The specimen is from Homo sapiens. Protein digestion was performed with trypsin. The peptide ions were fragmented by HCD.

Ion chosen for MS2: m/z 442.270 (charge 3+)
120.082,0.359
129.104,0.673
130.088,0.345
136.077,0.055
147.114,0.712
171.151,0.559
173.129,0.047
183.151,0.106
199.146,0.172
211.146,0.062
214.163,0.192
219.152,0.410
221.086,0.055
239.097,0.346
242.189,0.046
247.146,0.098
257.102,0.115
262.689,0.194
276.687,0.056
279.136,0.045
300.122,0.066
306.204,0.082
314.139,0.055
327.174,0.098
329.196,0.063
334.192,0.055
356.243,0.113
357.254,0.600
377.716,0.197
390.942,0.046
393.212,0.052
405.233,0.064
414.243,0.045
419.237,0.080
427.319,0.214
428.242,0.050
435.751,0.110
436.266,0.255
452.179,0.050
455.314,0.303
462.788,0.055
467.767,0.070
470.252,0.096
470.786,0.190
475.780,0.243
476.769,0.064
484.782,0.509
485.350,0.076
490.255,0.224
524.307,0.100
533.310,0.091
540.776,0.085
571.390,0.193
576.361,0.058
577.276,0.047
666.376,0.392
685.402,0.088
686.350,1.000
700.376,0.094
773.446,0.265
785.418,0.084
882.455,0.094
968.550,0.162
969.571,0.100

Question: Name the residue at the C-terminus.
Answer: Lysine, written K.

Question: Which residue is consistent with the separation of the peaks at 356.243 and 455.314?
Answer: Gap 99.071: valine (V), residue mass 99.068.

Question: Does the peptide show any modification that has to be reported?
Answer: Nope.

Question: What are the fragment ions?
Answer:
m/z 129.104: y1-H2O
m/z 130.088: y1-NH3
m/z 147.114: y1
m/z 183.151: int. LP-CO
m/z 211.146: int. LP
m/z 219.152: b4-H2O^2+
m/z 242.189: y2-H2O
m/z 276.687: b5^2+
m/z 300.122: int. PSD
m/z 356.243: b3
m/z 357.254: y3
m/z 377.716: b7^2+
m/z 419.237: b8-H2O^2+
m/z 427.319: a4
m/z 428.242: b8^2+
m/z 435.751: y8^2+
m/z 436.266: precursor-H2O^3+
m/z 455.314: b4
m/z 475.780: b9-H2O^2+
m/z 476.769: y9-NH3^2+
m/z 484.782: b9^2+
m/z 524.307: b10-H2O^2+
m/z 533.310: b10^2+
m/z 571.390: y5
m/z 773.446: y7
m/z 968.550: b9
m/z 969.571: y9

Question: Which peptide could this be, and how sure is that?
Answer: ARKVPSDTLPLK - 90%